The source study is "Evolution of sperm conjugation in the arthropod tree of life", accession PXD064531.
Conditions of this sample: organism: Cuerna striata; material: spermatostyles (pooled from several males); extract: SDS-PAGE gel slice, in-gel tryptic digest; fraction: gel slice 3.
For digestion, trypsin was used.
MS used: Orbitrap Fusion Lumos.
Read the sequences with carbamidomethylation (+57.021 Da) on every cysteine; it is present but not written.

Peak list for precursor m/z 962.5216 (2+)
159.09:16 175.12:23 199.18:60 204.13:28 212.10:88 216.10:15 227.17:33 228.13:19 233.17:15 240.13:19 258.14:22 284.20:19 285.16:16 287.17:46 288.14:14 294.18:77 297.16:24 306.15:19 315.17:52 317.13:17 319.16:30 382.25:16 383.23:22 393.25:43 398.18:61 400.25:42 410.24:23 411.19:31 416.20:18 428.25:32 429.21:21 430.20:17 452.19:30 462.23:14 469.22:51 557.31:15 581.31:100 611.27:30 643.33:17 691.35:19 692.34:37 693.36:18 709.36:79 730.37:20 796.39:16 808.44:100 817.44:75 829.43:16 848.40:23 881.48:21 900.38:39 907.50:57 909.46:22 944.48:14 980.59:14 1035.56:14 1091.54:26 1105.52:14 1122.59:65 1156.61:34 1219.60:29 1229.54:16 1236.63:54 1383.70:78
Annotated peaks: a2 (199.18); int. SQ (216.10); b2 (227.17); int. QV (228.13); int. LGS-H2O (240.13); int. LGS (258.14); b3 (284.20); int. VQG (285.16); int. GMV (288.14); y2 (294.18); int. SQV-H2O (297.16); int. SQV (315.17); int. QGM (317.13); y3 (393.25); a5 (400.25); b5-H2O (410.24); int. VQGM (416.20); b5 (428.25); int. NSQV (429.21); int. LFNS (462.23); y5 (581.31); y12++ (692.34); y6 (709.36); y7 (808.44); y8 (907.50); y9 (1035.56); y10 (1122.59); y11-NH3 (1219.60); y11 (1236.63); y12 (1383.70)
Call: ILGSGLFNSQVVQGMVFK (confident)
Molecular formula: C88H142N22O24S; Calculated monoisotopic mass: 1923.0288 Da; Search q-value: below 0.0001; Stretches of unproven order: S4-G5, G14-M15, F17-K18